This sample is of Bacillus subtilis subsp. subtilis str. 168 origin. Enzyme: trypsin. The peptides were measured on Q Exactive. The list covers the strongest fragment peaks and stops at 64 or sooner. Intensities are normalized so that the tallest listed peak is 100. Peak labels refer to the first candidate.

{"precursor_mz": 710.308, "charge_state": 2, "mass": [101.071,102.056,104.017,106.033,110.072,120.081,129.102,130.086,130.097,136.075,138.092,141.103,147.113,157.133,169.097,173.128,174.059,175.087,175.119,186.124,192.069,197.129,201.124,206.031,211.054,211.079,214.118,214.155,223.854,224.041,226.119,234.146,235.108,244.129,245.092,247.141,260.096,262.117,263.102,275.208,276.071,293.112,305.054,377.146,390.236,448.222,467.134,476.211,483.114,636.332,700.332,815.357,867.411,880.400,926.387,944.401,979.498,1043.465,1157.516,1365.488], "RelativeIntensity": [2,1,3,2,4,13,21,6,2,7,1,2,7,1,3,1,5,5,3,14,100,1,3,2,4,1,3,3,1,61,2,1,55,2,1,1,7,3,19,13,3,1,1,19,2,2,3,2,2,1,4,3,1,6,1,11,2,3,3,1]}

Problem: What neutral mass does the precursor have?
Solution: Multiplying (m/z − 1.00728) by 2 gives a neutral mass of 1418.601 Da.

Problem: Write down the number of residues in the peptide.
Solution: The peptide has 11 residues.

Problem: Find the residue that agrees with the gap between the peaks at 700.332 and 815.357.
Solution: Between the peaks lies a gap of 115.025, matching aspartate (D), for which the residue mass is 115.027.

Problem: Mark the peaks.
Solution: 102.056: immonium E; 120.081: immonium F; 129.102: y1-H2O; 130.086: y1-NH3; 136.075: immonium Y; 147.113: y1; 235.108: a2; 245.092: b2-H2O; 263.102: b2; 275.208: y2; 377.146: b3; 390.236: y3; 476.211: b4; 636.332: y5-CH4SO; 700.332: y5; 815.357: y6; 880.400: y7-CH4SO; 926.387: y7-H2O; 944.401: y7; 1043.465: y8; 1157.516: y9

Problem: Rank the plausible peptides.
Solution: DFNVEDYM(ox)DKK
Confidence: firm

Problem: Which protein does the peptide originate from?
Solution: 3-oxoacyl-[acyl-carrier-protein] synthase 2 (fabF, O34340), residues 56 to 66.

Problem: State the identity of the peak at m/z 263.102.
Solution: The peak at m/z 263.102 is the ion b2, which here means the first 2 residues (DF), charge 1+.